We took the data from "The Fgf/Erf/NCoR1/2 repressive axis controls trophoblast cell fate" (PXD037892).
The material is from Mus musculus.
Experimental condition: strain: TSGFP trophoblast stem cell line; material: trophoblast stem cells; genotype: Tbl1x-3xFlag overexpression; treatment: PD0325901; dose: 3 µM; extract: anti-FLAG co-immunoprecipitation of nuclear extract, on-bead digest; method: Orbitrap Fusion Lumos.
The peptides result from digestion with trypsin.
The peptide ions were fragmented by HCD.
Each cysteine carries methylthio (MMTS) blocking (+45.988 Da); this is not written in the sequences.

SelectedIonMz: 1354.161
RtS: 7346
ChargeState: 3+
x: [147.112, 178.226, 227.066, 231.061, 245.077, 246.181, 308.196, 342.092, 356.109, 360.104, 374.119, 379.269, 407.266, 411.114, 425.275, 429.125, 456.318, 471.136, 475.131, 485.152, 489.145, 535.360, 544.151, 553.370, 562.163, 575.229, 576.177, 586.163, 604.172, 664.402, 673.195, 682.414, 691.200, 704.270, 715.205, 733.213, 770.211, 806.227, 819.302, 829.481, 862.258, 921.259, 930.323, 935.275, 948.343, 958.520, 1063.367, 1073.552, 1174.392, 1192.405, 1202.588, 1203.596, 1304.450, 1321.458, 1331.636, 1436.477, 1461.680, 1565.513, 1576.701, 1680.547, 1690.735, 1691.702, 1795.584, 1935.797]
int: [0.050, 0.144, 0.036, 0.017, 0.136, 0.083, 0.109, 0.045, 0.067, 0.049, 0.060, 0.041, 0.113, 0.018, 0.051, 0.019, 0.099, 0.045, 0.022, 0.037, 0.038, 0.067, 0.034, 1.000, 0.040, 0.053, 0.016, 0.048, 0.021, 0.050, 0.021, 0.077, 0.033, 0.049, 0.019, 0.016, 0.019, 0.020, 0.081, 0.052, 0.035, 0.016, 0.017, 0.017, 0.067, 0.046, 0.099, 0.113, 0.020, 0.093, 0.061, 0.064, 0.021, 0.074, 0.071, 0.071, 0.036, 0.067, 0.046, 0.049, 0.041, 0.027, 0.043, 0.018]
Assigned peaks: 147.112 [y1 +K]; 246.181 [y2 +V]; 456.318 [y4 +PI]; 553.370 [y5 +P]; 682.414 [y6 +E]; 829.481 [y7 +F]; 958.520 [y8 +E]; 1073.552 [y9 +D]; 1202.588 [y10 +E]; 1331.636 [y11 +E]; 1690.735 [y14 +DDE]; 575.229 [b5]; 704.270 [b6 +E]; 819.302 [b7 +D]; 948.343 [b8 +E]; 1063.367 [b9 +D]; 1192.405 [b10 +E]; 1321.458 [b11 +E]; 1436.477 [b12 +D]; 1565.513 [b13 +E]; 1680.547 [b14 +D]; 1795.584 [b15 +D]; 664.402 [y6-H2O]; 930.323 [b8-H2O]; 1174.392 [b10-H2O]; 227.066 [ED-H2O internal]; 231.061 [DD internal]; 245.077 [ED internal]; 308.196 [PPI internal]; 342.092 [DED-H2O internal]; 356.109 [EDE-H2O internal]; 360.104 [DED internal]; 374.119 [EDE internal]; 407.266 [PPIV internal]; 475.131 [DEDD internal]; 489.145 [DEDE internal]; 1203.596 [y10 iso1]
First choice: KEDSDEDEDEEDEDDSDEDEDDEEEDEFEPPIVK
Assignment confidence: 99%
Elemental formula: C161H230N36O87 | Intensity explained: 78% | Bonds covered: 22 of 33 | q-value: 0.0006 | Neutral mass: 4059.461 Da